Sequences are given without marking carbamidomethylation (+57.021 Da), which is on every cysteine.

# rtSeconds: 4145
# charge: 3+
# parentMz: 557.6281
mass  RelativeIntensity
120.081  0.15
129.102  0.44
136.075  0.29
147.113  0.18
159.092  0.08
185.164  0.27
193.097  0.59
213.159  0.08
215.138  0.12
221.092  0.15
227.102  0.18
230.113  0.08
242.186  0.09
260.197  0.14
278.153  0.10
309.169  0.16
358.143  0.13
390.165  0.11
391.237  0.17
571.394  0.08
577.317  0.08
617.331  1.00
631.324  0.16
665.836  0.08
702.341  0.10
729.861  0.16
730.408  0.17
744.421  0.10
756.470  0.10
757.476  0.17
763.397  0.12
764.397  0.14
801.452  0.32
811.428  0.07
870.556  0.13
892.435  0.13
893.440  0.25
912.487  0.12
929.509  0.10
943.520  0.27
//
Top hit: FDSKHLAAALENLNK
Confidence in the match: probable
PTMs: none; Chemical formula: C74H119N21O23; Calculated mass: 1669.8788 Da; Error: -9.7 ppm; Backbone bonds with an ion: 5 of 14; Source protein: WASH complex subunit 5 (WASHC5, Q12768); Measured neutral mass: 1669.862 Da; Order not shown by the fragments: F1-L6, E11-N14
Peaks accounted for: immonium F = 120.08, y1-H2O = 129.10, y1 = 147.11, y5^2 = 309.17, y5 = 617.33, y6 = 730.41, y7 = 801.45, y9 = 943.52
Probably mixed in: GYEWWLMK (2+, m/z 556.76): b2 = 221.09, y2 = 278.15, y3 = 391.24, y4 = 577.32, y5 = 763.40, y6 = 892.44

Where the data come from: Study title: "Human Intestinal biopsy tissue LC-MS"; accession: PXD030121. Organism of origin: Homo sapiens. Proteomic analysis of colon biopsy tissue from ulcerative colitis patients, comparing responders and non-responders to infliximab, and severe versus mild disease without infliximab history. The aim is to identify candidate drug targets and predictors of non-response to infliximab. Sample details: material: colon biopsy tissue; clinical group: severe ulcerative colitis; treatment: none (no infliximab history). Proteolysis: trypsin. These are HCD spectra acquired on Orbitrap Exploris 480.